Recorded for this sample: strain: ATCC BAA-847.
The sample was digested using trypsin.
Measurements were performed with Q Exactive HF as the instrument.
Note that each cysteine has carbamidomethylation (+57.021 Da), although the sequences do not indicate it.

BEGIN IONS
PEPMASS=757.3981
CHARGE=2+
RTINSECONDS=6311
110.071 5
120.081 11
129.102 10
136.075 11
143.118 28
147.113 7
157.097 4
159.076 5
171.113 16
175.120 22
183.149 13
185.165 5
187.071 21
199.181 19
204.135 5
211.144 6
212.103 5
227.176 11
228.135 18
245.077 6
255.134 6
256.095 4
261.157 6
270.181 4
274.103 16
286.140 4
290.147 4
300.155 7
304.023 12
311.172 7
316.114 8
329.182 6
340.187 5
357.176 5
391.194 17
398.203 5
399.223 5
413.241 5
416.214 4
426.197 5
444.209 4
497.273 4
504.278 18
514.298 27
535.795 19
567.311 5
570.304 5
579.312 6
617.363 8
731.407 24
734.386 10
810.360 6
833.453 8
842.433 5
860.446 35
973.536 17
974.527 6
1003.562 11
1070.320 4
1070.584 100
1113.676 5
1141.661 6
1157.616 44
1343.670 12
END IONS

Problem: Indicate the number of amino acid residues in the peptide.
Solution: Number of residues: 14.

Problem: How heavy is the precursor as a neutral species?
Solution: It is 1512.782 Da, since (m/z − 1.00728) × 2 gives that value.

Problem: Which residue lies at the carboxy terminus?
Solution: Arginine [R].

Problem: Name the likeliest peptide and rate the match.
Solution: GLGESPIENIITDR
Match confidence: 99%

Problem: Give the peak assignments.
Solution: y1+ (175.120); y2+ (290.147); y3+ (391.194); y4+ (504.278); y5+ (617.363); y6+ (731.407); y7+ (860.446); y8+ (973.536); y9+ (1070.584); y9++ (535.795); y10+ (1157.616); y10++ (579.312); y12+ (1343.670); b2+ (171.113); b3+ (228.135); b4+ (357.176); b5+ (444.209); y7-H2O+ (842.433); y10-H2O++ (570.304); b5-H2O+ (426.197); a2+ (143.118); a4+ (329.182); a5+ (416.214); internal GE-CO (159.076); internal PI-CO (183.149); internal GE (187.071); internal PI (211.144); internal GES-H2O (256.095); internal GES (274.103); internal LGE (300.155); internal PIE (340.187); internal PIENI (567.311)
Probable second peptide in the scan: LIADVGLVGYPNVGK, charge 2, m/z 757.93; its peaks: y1+ (147.113); y2+ (204.135); b2+ (227.176); b4+ (413.241); y5+ (514.298); y7+ (734.386); y8+ (833.453); y10+ (1003.562)